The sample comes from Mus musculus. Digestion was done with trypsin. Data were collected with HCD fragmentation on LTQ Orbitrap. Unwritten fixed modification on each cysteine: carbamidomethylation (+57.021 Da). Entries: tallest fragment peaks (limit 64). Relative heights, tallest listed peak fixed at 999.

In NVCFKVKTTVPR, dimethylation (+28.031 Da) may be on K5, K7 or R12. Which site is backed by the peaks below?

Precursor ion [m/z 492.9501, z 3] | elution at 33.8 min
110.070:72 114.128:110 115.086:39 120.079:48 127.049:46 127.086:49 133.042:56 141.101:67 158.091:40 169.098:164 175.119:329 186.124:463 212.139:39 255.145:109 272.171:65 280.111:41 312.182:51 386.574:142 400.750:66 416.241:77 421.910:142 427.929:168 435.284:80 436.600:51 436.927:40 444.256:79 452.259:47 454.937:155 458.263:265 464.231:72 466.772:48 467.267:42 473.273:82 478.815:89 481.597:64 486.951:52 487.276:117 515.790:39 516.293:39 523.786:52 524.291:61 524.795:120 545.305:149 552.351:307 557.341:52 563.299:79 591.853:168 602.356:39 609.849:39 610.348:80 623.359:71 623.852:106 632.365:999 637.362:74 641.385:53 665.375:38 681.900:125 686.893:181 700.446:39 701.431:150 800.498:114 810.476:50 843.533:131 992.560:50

The peptide is NVCFK(+28.03)VKTTVPR; the site is K5. There is a fit between y7^2 at 400.750, y6 at 701.431 and y7 at 800.498 and K5, and none between y7^2 at 400.750, y6 at 701.431 and y7 at 800.498 and K7. The observation of y1 at 175.119, y6 at 701.431 and y7 at 800.498 is consistent with K5 and inconsistent with R12.

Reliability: high, 90%
Peak annotations: 120.08 (immonium F); 133.04 (immonium C(cam)); 158.09 (y1-NH3); 175.12 (y1); 186.12 (y3^2); 255.15 (y2-NH3); 272.17 (y2); 400.75 (y7^2); 421.91 (y10^3); 454.94 (y11^3); 464.23 (internal CFK(+28.03)); 478.82 (y8^2); 486.95 (parent-H2O^3); 487.28 (parent-NH3^3); 552.35 (y9^2); 563.30 (internal VCFK(+28.03)); 623.36 (y10-H2O^2); 623.85 (y10-NH3^2); 632.37 (y10^2); 681.90 (y11^2); 701.43 (y6); 800.50 (y7)